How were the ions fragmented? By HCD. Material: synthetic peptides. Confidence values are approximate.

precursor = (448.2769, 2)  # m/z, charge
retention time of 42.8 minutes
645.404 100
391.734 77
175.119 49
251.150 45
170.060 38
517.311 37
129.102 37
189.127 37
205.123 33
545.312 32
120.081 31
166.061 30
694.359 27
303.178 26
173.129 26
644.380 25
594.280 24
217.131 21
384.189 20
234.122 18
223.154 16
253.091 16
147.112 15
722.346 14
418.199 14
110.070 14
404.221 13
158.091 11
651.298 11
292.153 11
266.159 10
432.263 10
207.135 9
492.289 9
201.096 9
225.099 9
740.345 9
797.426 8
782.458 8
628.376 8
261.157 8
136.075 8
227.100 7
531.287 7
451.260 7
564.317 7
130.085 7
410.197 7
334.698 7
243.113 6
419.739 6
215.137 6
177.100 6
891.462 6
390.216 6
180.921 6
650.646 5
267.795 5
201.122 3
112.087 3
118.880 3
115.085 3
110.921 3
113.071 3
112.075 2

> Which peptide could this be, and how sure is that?
IHKITQR (confidence 99%)

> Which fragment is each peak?
H immonium = 110.070 | R-17 immonium = 112.087 | y_1-17 = 158.091 | y_1 = 175.119 | a_2 = 223.154 | b_2 = 251.150 | y_2 = 303.178 | y_6(2+) = 391.734 | y_3 = 404.221 | y_4 = 517.311 | y_5-17 = 628.376 | y_5 = 645.404 | y_6 = 782.458

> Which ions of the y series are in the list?
y1, y2, y3, y4, y5 and y6.

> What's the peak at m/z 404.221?
The peak at m/z 404.221 comes from y_3, that is, the last 3 residues (TQR), charge 1+.

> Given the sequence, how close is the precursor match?
The calculated m/z is 448.2772, so the error is -0.8 ppm.